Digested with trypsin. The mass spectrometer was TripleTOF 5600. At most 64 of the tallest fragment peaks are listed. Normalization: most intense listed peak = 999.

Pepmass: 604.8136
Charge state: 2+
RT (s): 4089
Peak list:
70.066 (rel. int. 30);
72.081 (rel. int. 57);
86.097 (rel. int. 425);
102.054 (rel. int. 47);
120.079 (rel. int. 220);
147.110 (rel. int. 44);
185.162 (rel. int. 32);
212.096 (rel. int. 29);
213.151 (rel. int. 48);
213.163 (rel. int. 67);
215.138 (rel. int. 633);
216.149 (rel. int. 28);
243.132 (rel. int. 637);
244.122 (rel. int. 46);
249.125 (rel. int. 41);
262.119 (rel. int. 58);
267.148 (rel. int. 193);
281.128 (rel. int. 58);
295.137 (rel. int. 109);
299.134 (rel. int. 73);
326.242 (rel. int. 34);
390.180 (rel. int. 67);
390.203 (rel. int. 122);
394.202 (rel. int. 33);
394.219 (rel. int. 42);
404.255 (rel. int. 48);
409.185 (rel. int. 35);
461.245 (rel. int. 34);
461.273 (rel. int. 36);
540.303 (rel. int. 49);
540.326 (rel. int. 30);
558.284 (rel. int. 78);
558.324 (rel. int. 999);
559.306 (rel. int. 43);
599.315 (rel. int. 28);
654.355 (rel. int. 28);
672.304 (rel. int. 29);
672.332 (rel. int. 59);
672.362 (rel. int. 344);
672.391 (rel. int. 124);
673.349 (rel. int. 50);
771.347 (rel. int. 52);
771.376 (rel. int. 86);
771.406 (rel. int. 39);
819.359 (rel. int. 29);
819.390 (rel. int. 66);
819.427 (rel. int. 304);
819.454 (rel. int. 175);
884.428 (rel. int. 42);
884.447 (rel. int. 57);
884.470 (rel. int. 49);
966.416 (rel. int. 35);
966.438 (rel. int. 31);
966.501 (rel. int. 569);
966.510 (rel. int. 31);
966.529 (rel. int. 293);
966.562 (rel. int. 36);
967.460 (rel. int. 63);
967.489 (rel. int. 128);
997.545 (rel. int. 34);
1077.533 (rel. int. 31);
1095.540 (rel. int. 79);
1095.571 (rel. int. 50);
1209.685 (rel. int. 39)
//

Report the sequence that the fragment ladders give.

The 2+ precursor ion, m/z 604.8136, has neutral mass 1207.613 Da.

y ions read from the C-terminal end; the starting point is water plus a proton (19.018):
y1 147.110: +128.092 = K
y? 404.255: +257.145 = perhaps E + K, or R + T (order unknown)
y? 461.273: +57.018 = G
y? 558.324: +97.051 = P
y? 672.362: +114.038 = N
y? 819.427: +147.065 = F
y? 966.501: +147.074 = F
y? 1095.540: +129.039 = E
Step from the final y ion to the whole peptide (MH+): 113.08 = L/I

Series: b; read from: N-terminus; start: a proton (1.007):
b2 243.132: +242.125 = perhaps E + L/I, or K + N (order unknown)
b3 390.203: +147.071 = F

Result: LEFFNPG<257.145>K, incomplete where a mass is shown. Leu and Ile weigh the same, so both are written L.

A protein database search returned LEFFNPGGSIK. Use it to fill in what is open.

Gap 257.145 -> GSI (257.138)
The whole peptide comes to 1207.624 Da, against 1207.613 measured.

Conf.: 99%
Explained peaks: 70.07 immonium P; 86.10 immonium L/I; 102.05 immonium E; 120.08 immonium F; 147.11 y1; 215.14 a2; 243.13 b2; 262.12 int. FN; 299.13 int. PGGS; 390.20 b3; 404.26 y4; 409.19 int. FFN; 461.27 y5; 540.30 y6-H2O; 558.32 y6; 654.36 y7-H2O; 672.36 y7; 819.43 y8; 966.50 y9; 1077.53 y10-H2O; 1095.54 y10
Probably mixed in: VLIIGDLSHSR, charge 2, m/z 605.34; its peaks: 213.16 b2; 326.24 b3; 599.32 y5; 771.38 y7; 884.45 y8; 997.55 y9